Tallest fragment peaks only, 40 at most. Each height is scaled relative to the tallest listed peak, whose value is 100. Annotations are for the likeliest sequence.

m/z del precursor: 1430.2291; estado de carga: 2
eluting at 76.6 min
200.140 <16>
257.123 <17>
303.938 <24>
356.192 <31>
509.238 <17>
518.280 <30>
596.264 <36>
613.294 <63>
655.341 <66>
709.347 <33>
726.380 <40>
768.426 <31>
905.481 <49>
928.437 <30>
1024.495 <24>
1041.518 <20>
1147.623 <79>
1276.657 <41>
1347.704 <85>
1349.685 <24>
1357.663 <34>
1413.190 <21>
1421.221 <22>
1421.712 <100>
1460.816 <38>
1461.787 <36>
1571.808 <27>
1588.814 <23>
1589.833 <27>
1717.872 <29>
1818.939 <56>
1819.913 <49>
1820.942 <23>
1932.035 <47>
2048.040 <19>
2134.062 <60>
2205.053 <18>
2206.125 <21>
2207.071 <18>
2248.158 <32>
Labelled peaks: a2 (200.140), internal QQ (257.123), b3 (356.192), internal HELE (509.238), y4 (518.280), b5-NH3 (596.264), b5 (613.294), y5 (655.341), b6-NH3 (709.347), b6 (726.380), y6 (768.426), y7 (905.481), b8 (928.437), b9-NH3 (1024.495), b9 (1041.518), y10 (1147.623), y11 (1276.657), y12 (1347.704), precursor-H2O(2+) (1421.221), precursor-NH3(2+) (1421.712), y14-NH3 (1571.808), y15 (1717.872), y16 (1818.939), y17 (1932.035), y19 (2134.062)
First choice: NLQQEISDLTEQIAEGGKHIHELEK, almost certain, 99%
Modified residues: none
Calculated mass: 2858.4410 Da
Matched intensity: 72%

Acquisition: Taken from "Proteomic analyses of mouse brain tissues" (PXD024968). The sample under study is from Mus musculus. Peptides were generated by digestion with trypsin. Acquired on Q Exactive HF with HCD.